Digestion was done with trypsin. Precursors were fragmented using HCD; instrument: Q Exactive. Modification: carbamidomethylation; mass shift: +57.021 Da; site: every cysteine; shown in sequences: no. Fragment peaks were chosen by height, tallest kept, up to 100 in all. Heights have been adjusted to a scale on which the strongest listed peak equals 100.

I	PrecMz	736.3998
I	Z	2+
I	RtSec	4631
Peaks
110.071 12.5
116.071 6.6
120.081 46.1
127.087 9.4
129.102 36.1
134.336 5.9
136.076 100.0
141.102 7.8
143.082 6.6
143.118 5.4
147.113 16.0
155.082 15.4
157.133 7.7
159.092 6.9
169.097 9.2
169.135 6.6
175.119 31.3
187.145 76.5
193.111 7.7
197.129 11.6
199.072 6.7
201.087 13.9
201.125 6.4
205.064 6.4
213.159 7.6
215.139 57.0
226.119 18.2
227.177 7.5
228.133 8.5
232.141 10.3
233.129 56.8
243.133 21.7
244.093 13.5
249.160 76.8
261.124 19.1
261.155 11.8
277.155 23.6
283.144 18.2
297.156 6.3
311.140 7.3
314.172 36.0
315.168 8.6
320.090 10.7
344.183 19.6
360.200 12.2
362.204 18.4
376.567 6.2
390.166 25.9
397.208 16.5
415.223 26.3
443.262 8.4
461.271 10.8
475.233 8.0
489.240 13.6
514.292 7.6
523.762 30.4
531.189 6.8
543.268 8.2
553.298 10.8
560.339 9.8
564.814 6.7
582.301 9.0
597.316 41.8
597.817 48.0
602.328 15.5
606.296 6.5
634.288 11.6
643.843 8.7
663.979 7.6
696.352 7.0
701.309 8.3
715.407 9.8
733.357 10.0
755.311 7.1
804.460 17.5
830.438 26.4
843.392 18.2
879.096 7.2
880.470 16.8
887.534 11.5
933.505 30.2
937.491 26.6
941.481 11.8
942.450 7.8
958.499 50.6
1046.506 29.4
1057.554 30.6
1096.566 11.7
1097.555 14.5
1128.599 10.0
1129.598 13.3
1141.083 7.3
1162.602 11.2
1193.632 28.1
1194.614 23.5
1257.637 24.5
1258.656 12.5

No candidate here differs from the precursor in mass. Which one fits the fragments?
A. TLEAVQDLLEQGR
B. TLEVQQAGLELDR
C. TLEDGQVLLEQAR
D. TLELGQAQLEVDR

A; TLEAVQDLLEQGR.

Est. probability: 99%
Identified fragments:
| m/z | ion |
|---|---|
| 175.119 | y1 |
| 232.141 | y2 |
| 360.200 | y3 |
| 489.240 | y4 |
| 602.328 | y5 |
| 715.407 | y6 |
| 830.438 | y7 |
| 958.499 | y8 |
| 1057.554 | y9 |
| 1128.599 | y10 |
| 564.814 | y10^2 |
| 1257.637 | y11 |
| 215.139 | b2 |
| 344.183 | b3 |
| 415.223 | b4 |
| 514.292 | b5 |
| 941.481 | y8-17 |
| 197.129 | b2-18 |
| 397.208 | b4-18 |
| 187.145 | a2 |
| 314.172 | internal LEA |
| 1129.598 | y10 iso1 |